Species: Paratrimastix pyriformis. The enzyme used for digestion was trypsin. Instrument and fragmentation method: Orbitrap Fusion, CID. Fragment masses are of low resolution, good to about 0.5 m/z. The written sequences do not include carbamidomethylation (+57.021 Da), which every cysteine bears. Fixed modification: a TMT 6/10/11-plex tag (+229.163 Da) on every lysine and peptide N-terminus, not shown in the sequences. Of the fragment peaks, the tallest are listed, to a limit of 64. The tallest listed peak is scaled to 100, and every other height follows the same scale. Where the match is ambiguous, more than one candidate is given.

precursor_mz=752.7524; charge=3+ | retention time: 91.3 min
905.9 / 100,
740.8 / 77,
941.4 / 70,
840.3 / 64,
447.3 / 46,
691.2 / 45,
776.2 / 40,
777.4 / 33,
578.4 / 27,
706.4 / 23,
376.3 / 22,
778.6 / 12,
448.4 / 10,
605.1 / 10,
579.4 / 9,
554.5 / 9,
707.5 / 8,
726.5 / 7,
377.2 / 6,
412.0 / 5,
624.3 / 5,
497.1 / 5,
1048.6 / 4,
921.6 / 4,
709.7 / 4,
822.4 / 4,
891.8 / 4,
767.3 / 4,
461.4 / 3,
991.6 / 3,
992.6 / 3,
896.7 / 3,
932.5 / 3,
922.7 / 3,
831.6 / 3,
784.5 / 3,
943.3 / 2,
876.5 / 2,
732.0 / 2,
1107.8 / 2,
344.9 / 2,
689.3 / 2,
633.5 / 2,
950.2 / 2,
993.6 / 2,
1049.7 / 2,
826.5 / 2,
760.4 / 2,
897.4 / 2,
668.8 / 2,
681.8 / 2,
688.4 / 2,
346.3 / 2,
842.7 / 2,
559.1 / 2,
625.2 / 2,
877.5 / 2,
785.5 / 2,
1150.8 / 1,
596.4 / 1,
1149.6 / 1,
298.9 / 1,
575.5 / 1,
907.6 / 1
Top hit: QHTIIVADTGDVAQMAK
Reliability: 0.99
Mods: only the fixed ones | Elemental formula: C92[13C]8H168N24[15N]2O30S | Share of listed intensity explained: 87% | Bond coverage: 10 of 16 | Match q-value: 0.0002 | Source protein: Transaldolase (PAPYR_925, A0ABQ8UW30) | Observed mass: 2255.235 Da | Order not shown by the fragments: Q1-V6, A7-D8
Ions assigned: 376.3 -> y1, 377.2 -> y1 iso1, 447.3 -> y2, 448.4 -> y2 iso1, 461.4 -> b6++, 554.5 -> b8++, 578.4 -> y3, 579.4 -> y3 iso1, 605.1 -> b9++, 691.2 -> b11++, 706.4 -> y4, 707.5 -> y4 iso1, 740.8 -> b12++, 776.2 -> b13++, 777.4 -> y5, 778.6 -> y5 iso1, 840.3 -> b14++, 876.5 -> y6, 877.5 -> y6 iso1, 905.9 -> b15++, 921.6 -> b6, 922.7 -> b6 iso1, 941.4 -> b16++, 991.6 -> y7, 1048.6 -> y8, 1049.7 -> y8 iso1, 1149.6 -> y9